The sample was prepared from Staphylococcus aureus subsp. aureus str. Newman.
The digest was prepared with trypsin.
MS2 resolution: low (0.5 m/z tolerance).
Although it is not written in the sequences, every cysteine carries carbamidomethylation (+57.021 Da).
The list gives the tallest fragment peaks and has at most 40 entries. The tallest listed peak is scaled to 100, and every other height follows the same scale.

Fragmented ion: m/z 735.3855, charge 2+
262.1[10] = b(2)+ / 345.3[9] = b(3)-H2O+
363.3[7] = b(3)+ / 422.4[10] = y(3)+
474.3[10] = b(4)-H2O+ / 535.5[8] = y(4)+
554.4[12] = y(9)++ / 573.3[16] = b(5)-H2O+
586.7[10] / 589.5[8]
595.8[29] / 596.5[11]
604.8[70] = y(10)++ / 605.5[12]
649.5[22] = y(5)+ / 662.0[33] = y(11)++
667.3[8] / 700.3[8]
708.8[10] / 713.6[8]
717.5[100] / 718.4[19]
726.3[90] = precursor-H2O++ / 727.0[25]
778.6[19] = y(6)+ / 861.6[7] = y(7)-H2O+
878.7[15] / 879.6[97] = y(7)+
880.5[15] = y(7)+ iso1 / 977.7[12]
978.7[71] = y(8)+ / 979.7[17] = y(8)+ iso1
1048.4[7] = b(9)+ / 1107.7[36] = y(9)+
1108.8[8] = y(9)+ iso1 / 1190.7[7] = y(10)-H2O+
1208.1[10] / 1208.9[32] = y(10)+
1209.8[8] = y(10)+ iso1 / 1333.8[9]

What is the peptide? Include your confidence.
FNTEVTENLMK[Label:13C(6)15N(2)]K[Label:13C(6)15N(2)] (99%)

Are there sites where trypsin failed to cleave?
Count: 0.

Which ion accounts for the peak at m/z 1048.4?
m/z 1048.4 is labelled b(9)+, which refers to the first 9 residues (FNTEVTENL), charge 1+.

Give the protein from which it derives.
Large ribosomal subunit protein uL5 (rplE, A6QJ80), residues 8 to 19.